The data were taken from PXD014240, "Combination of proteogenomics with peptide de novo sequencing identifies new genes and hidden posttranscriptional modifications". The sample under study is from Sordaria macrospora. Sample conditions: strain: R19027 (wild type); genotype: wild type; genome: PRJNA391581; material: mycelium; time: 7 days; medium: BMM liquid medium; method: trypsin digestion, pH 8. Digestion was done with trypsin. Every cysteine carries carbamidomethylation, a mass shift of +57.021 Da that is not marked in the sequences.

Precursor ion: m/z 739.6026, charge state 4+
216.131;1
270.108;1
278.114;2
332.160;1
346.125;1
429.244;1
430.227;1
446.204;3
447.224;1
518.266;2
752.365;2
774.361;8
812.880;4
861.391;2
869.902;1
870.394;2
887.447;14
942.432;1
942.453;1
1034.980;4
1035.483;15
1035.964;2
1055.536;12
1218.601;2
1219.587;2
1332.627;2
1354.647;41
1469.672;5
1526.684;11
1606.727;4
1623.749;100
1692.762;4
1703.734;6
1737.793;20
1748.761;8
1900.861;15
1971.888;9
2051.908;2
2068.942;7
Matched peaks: [(216.131, "b2+"), (270.108, "internal-PGD"), (278.114, "internal-YN"), (332.160, "y6-H2O++"), (346.125, "internal-TED"), (429.244, "b5+"), (446.204, "internal-PAYN"), (447.224, "y4+"), (518.266, "y5+"), (752.365, "y7+"), (774.361, "b8+"), (887.447, "b9+"), (1034.980, "y19++"), (1035.483, "y10+"), (1055.536, "b11+"), (1218.601, "b12+"), (1332.627, "b13+"), (1354.647, "y12+"), (1469.672, "y13+"), (1526.684, "y14+"), (1606.727, "y15-NH3+"), (1623.749, "y15+"), (1737.793, "y16+"), (1900.861, "y17+"), (1971.888, "y18+"), (2051.908, "y19-NH3+"), (2068.942, "y19+")]
Proposed peptide: SKGGVTEDLPAYNPGDYRPGEAYAQGSR [secure]
PTMs: none
Formula: C127H191N37O45
Cleavages seen: 15 of 27
Source protein: Senescence domain-containing protein (SMACR_00747, A0A8S8ZV82)
Location: 165-192
Organism: Sordaria macrospora
Order not shown by the fragments: S1-K2, G3-V5, T6-D8, Y17-R18, P19-E21, A22-Y23, Q25-R28